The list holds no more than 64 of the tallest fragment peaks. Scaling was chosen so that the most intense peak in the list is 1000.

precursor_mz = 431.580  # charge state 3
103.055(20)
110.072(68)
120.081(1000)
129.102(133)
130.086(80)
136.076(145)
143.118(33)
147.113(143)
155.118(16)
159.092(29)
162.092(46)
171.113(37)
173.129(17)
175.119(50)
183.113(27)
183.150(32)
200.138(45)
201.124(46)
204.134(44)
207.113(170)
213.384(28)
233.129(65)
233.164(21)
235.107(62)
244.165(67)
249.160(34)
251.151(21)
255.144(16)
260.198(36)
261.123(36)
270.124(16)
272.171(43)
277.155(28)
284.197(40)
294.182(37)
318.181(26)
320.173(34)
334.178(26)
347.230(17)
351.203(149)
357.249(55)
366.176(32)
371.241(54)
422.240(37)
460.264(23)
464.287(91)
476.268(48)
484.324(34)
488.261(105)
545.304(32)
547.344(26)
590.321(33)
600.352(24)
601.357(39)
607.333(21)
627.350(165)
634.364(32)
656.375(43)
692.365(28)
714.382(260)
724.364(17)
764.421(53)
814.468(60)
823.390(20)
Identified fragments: 147.113 is y1, 260.198 is y2, 357.249 is y3, 814.468 is y7, 476.268 is y8 2+, 590.321 is y10 2+, 129.102 is y1-H2O, 130.086 is y1-NH3, 201.124 is a2, 110.072 is imm(H)
Top hit: LDLHSIEQPIK
Match confidence: very likely
Modifications: none
Calculated monoisotopic mass: 1291.7136 Da
Explained intensity: 16%
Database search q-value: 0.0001
Neutral mass: 1291.718 Da
Order not fixed by the main ion series: D2-L3, S5-Q8
Apparently also in the isolation window: FSYIGFK (2+), giving 235.107 is b2, 294.182 is y2, 351.203 is y3, 464.287 is y4, 627.350 is y5, 714.382 is y6

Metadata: Organism: Maribacter sp. MAR_2009_72. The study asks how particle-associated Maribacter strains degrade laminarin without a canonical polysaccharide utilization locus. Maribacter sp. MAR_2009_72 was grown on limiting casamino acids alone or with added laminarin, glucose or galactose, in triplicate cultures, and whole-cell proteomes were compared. The proteins underwent trypsin digestion. How were the spectra acquired? On Q Exactive HF, using HCD.